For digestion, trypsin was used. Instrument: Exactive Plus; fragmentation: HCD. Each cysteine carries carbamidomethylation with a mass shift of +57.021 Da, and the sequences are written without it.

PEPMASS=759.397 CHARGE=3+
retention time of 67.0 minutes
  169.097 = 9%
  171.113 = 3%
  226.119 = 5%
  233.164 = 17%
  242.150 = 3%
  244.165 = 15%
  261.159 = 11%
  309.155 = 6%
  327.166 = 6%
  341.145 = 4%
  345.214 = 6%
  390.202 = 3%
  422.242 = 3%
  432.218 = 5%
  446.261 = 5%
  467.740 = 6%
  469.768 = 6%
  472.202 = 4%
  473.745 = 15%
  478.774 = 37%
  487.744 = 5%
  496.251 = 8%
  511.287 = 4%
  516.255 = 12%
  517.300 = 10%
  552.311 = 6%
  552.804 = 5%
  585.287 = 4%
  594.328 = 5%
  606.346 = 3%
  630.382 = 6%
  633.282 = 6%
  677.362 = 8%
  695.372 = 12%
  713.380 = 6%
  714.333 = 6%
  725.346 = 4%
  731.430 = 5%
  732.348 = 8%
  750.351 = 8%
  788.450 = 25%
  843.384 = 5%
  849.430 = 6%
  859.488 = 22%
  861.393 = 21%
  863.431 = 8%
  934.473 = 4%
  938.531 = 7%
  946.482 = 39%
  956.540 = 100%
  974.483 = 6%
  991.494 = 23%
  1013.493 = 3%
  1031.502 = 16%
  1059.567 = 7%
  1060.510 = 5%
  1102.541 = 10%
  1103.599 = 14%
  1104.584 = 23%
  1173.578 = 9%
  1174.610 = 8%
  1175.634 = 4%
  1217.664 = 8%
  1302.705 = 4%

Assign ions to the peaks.
- 244.165: y(2) +PK
- 345.214: y(3) +T
- 446.261: y(4) +T
- 517.300: y(5) +A
- 630.382: y(6) +I
- 731.430: y(7) +T
- 788.450: y(8) +G
- 859.488: y(9) +A
- 956.540: y(10) +P
- 478.774: y(10)^2
- 1103.599: y(11) +F
- 552.311: y(11)^2
- 1302.705: y(14) +GAA
- 261.159: b(2) +FL
- 390.202: b(3) +E
- 633.282: b(6) +GGE
- 861.393: b(8) +VE
- 974.483: b(9) +I
- 1031.502: b(10) +G
- 1102.541: b(11) +A
- 1173.578: b(12) +A
- 938.531: y(10)-H2O
- 469.768: y(10)-H2O^2
- 843.384: b(8)-H2O
- 1013.493: b(10)-H2O
- 233.164: a(2)
- 946.482: a(9)
- 169.097: int. PA
- 171.113: int. IG
- 226.119: int. PAG
- 242.150: int. IGA
- 327.166: int. PAGT
- 511.287: int. PAGTIA

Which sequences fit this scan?
FLEGGEVEIGAAFPAGTIATTPK (prob. 0.99)

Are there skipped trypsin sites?
No.

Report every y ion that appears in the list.
y2, y3, y4, y5, y6, y7, y8, y9, y10, y11 and y14.

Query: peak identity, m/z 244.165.
Peak m/z 244.165 -> y(2): the last 2 residues (PK), charge 1+.

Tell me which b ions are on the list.
b2, b3, b6, b8, b9, b10, b11 and b12.